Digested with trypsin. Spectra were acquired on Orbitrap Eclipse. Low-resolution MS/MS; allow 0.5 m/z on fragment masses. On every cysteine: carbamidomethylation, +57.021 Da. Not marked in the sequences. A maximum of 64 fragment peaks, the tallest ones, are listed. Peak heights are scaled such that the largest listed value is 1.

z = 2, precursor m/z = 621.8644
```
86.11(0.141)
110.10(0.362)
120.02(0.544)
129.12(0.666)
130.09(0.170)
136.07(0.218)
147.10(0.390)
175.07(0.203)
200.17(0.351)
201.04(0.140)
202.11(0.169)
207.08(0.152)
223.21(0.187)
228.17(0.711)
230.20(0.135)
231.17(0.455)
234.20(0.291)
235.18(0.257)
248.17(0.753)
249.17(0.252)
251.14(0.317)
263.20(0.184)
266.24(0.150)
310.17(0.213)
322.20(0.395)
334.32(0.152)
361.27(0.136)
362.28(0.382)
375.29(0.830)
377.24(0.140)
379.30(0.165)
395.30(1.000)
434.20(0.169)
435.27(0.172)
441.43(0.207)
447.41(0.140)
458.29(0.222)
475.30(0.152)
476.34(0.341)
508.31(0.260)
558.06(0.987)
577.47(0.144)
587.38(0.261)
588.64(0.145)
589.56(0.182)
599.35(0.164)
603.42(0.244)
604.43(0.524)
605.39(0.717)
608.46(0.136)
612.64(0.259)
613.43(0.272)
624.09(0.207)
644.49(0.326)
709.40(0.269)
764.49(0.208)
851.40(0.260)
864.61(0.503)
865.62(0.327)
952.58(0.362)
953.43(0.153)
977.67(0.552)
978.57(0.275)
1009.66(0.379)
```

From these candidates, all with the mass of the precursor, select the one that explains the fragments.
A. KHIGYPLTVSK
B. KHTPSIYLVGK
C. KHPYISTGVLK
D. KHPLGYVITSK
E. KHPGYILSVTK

Best fit: A

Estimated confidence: confident
Annotation: {"y1": 147.10, "y2": 234.20, "y4": 434.20, "y6": 644.49, "y8": 864.61, "y9": 977.67, "y10^2": 558.06, "b2": 266.24, "b3": 379.30, "b5": 599.35, "b9": 1009.66, "y1-18": 129.12, "b2-18": 248.17, "b3-18": 361.27, "b3-17": 362.28, "Imm-L/I": 86.11, "Imm-H": 110.10, "Imm-Y": 136.07, "y8 13C": 865.62, "y9 13C": 978.57}